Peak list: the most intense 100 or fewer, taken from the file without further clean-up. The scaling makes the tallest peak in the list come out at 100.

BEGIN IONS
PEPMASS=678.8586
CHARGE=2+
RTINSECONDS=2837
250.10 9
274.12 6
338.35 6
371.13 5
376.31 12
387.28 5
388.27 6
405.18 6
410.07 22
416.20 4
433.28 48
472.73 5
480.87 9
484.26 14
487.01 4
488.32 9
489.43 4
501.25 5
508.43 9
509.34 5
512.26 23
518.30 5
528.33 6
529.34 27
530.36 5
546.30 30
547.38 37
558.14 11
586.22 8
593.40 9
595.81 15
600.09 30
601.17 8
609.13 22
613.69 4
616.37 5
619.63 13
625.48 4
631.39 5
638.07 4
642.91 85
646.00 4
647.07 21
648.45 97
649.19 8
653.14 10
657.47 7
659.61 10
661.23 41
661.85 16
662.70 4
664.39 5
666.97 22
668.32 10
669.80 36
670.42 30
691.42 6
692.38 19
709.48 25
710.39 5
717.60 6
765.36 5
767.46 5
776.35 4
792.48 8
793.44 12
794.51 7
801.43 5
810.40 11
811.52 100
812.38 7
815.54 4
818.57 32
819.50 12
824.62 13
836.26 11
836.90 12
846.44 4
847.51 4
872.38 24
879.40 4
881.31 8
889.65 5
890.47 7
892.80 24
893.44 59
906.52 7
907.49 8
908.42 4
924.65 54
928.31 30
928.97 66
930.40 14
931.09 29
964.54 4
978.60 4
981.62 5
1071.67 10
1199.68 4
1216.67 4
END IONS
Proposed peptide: GNNFLYTNGK(tmt), almost certain, 99%
Mods: a TMT 6/10/11-plex tag on K10; Share of listed intensity explained: 38%; Backbone bonds with an ion: 7 of 9; Species: Homo sapiens; Measured neutral mass: 1355.703 Da; Order not fixed by the main ion series: G1-N2, N8-G9
Peaks accounted for: 376.31 is y1+, 547.38 is y3+, 648.45 is y4+, 811.52 is y5+, 924.65 is y6+, 1071.67 is y7+, 593.40 is y8++, 546.30 is b5+, 709.48 is b6+, 810.40 is b7+, 981.62 is b9+, 631.39 is y4-NH3+, 416.20 is b4-NH3+, 528.33 is b5-H2O+, 691.42 is b6-H2O+, 692.38 is b6-NH3+, 792.48 is b7-H2O+, 793.44 is b7-NH3+, 907.49 is b8-NH3+, 964.54 is b9-NH3+, 405.18 is a4+, 518.30 is a5+, 433.28 is b4+ or y2+, 529.34 is b5-NH3+ or y3-H2O+, 669.80 is prec-H2O++, 710.39 is b6+ isotope, 812.38 is y5+ isotope, 908.42 is b8-NH3+ isotope

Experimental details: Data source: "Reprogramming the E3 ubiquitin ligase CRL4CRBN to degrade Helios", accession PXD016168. The origin of the sample is Homo sapiens. Experimental condition: run type: fraction series; strain: Jurkat; material: cells; health: T-cell acute lymphoblastic leukemia cell line; time: 4 hours; tmt channels: vehicle (DMSO) x3, ALV1 1 µM, ALV2 1 µM; fraction: 22. The protein sample was treated with trypsin for digestion. The peptide ions were fragmented by CID; the mass spectrometer was Orbitrap Fusion Lumos. Fragment tolerance: 0.5 m/z.